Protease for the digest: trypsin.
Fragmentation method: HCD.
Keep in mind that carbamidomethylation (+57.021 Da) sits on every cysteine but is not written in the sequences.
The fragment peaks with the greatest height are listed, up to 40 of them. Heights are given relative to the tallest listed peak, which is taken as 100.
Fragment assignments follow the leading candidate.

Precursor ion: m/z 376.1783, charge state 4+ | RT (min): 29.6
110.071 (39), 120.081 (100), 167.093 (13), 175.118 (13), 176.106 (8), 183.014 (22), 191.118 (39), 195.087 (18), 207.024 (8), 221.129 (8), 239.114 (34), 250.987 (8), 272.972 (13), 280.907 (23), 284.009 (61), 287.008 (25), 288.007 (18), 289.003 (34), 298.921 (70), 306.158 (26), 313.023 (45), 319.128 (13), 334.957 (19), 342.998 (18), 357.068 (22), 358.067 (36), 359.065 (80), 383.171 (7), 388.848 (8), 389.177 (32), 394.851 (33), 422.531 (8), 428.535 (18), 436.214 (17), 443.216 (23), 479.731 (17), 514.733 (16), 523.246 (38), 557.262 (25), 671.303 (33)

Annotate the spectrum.
m/z 175.118: y1
m/z 306.158: y2
m/z 443.216: y3
m/z 557.262: y4
m/z 671.303: y5
m/z 436.214: y7++
m/z 479.731: y8++
m/z 523.246: y9++
m/z 394.851: y10+++
m/z 428.535: y11+++
m/z 514.733: y9-NH3++
m/z 191.118: a2
m/z 239.114: int. TH
m/z 110.071: immonium H
m/z 120.081: immonium F

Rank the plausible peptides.
AFTHSSSLNNHMR
Match confidence: 99%
Competing matches: none

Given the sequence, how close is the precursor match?
Calculated m/z 376.1796 implies an error of -3.4 ppm.